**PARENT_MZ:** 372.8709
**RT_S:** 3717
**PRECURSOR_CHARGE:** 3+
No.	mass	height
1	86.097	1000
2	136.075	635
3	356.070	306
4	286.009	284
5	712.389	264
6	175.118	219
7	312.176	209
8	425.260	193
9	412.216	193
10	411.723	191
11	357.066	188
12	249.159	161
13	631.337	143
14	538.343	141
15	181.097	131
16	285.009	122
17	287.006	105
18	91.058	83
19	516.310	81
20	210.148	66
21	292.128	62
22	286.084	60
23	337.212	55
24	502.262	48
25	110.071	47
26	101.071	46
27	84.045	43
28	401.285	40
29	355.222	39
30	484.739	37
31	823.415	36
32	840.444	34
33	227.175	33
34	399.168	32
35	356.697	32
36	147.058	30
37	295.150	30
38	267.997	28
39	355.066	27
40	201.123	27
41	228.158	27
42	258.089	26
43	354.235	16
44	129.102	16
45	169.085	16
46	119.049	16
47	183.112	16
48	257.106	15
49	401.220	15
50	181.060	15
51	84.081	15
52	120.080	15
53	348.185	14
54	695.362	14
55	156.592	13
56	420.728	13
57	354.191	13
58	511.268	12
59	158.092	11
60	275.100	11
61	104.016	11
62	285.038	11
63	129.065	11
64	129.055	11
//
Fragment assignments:
175.12: y1
312.18: y2
156.59: y2(2+)
425.26: y3
538.34: y4
712.39: y5
356.70: y5(2+)
840.44: y6
420.73: y6(2+)
502.26: y7(2+)
158.09: y1-NH3
295.15: y2-NH3
695.36: y5-NH3
348.19: y5-NH3(2+)
823.42: y6-NH3
412.22: y6-NH3(2+)
249.16: a2
227.18: int. LL
292.13: int. YQ
401.22: int. C(pam)LL
84.05: Q-NH3 immonium
86.10: L/I immonium
101.07: Q immonium
110.07: H immonium
136.08: Y immonium
Best candidate: LYQC(pam)LLHR - 0.90
Elemental formula: C50H81N15O12S; Monoisotopic mass: 1115.5910 Da; Error: -0.1 ppm; Explained intensity: 60%; Observed mass: 1115.591 Da

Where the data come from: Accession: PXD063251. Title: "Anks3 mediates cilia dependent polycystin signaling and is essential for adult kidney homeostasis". The sample was taken from Mus musculus. The digesting enzyme was trypsin. Instrument = Q Exactive Plus.